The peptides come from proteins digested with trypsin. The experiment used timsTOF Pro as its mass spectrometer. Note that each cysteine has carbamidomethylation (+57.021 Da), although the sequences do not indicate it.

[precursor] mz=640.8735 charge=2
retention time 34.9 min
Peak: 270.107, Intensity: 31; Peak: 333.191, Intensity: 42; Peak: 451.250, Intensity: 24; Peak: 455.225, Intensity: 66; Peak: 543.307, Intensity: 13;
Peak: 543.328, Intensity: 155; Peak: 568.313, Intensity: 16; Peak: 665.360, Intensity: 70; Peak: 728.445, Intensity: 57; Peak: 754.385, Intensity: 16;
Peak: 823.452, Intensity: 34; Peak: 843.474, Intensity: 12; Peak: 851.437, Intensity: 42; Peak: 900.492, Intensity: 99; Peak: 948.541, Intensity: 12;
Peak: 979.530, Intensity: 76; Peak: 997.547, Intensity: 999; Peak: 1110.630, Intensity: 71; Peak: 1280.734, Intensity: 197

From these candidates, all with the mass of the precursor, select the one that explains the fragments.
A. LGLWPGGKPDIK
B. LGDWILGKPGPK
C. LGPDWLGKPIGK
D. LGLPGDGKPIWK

Best fit: D
Matched b and y ions: 2 for A, 1 for B, 1 for C and 8 for D.

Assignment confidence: firm
Annotation: 270.107 int PGD | 333.191 y2+ | 455.225 int PGDGK | 543.328 y4+ | 728.445 y6+ | 843.474 y7+ | 900.492 y8+ | 948.541 b10+ | 979.530 y9-H2O+ | 997.547 y9+ | 1110.630 y10+ | 1280.734 p+